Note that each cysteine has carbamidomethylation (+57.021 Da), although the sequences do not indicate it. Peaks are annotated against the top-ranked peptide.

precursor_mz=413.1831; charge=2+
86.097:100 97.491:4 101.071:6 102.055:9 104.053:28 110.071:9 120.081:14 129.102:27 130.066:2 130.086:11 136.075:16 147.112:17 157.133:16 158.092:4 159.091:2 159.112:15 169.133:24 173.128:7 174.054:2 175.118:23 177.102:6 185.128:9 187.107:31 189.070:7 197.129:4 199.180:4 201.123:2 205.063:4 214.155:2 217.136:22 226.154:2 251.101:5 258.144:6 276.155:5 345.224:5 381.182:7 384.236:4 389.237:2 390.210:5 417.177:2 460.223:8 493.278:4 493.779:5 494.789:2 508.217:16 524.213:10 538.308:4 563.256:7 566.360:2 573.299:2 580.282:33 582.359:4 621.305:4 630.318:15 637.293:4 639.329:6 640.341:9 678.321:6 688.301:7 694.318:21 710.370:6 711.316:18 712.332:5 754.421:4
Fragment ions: 175.12 -> y1 +R; 524.21 -> y4 +SM[+15.9949]D; 637.29 -> y5 +L; 694.32 -> y6 +G; 189.07 -> b2 +MG; 158.09 -> y1-NH3; 573.30 -> y5-CH4SO; 630.32 -> y6-CH4SO; 381.18 -> prec-CH4SO++; 258.14 -> internal GLS; 86.10 -> imm. L/I; 104.05 -> imm. M
Proposed sequence: MGLSM[+15.9949]DR
Confidence in the match: 60%
Runners-up: M[+15.9949]GLSMDR (40%)
Same sequence; the site is what is uncertain.
Observed mass: 824.352 Da

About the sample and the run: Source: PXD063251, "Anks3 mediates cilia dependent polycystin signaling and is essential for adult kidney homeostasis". Biological source: Mus musculus. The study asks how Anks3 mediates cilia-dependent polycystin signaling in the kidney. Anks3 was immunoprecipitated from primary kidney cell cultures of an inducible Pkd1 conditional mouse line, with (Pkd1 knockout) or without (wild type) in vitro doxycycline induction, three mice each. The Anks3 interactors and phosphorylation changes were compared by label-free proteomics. Experimental condition: strain: Pkd1 flox/flox; Pax8rtTA; TetOCre; material: primary kidney cell culture; extract: anti-Anks3 immunoprecipitate, 75 kDa gel band. Protease: trypsin. Spectra from Q Exactive Plus.